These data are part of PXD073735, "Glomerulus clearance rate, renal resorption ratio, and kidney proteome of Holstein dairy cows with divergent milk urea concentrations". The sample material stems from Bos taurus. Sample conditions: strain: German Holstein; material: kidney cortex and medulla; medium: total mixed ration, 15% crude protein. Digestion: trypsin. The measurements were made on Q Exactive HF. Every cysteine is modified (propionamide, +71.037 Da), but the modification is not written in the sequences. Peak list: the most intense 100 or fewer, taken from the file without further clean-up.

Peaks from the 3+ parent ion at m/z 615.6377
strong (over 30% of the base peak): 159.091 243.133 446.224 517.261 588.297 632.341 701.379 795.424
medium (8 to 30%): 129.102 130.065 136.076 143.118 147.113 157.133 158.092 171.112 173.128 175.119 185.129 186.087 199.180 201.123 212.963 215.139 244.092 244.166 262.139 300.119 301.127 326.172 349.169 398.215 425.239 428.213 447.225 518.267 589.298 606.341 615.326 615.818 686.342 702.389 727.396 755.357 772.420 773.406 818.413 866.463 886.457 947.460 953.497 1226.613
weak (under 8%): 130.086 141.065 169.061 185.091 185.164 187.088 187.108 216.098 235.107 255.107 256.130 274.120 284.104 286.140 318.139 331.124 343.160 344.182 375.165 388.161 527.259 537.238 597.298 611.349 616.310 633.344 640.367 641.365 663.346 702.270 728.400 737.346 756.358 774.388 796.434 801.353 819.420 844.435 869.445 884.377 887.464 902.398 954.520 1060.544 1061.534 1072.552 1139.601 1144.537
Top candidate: IETVNESWNALAAPSDK
P(correct): 99%
Other contenders: -
PTMs: none
Chemical formula: C80H125N21O29
Calculated mass: 1843.8952 Da
Mass error: -2.1 ppm
Intensity explained: 57%
Bonds covered: 13 of 16
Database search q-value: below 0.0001
Measured neutral mass: 1843.891 Da
Stretches of unproven order: I1-E2, V4-E6
Fragment matches:
129.102  y1-H2O
130.086  y1-NH3
147.113  y1
157.133  int. AL-CO
159.091  Imm-W
173.128  int. TV-CO
185.091  int. PS
185.129  int. AL
201.123  int. TV
215.139  a2
216.098  int. NE-CO
243.133  b2
244.092  int. NE
256.130  int. APS
262.139  y2
274.120  int. SW
286.140  y6-NH3++
300.119  int. PSD
301.127  int. WN
326.172  b3-H2O
331.124  int. NES
343.160  int. VNE
344.182  b3
349.169  y3
388.161  int. SWN
425.239  b4-H2O
428.213  y4-H2O
446.224  y4
447.225  y4 isotope
517.261  y5
518.267  y5 isotope
588.297  y6
589.298  y6 isotope
686.342  b6
701.379  y7
702.389  y7 isotope
755.357  b7-H2O
756.358  b7-H2O isotope
772.420  y8
869.445  y9-NH3
886.457  y9
887.464  y9 isotope
1072.552  y10
1144.537  b10
Looks chimeric with: ANSFTVSSVSAPSWLHR, 3+, precursor 615.98. Ions: y1 175.119, b2 186.087, y6 795.424, y7 866.463, y8 953.497, y10 1139.601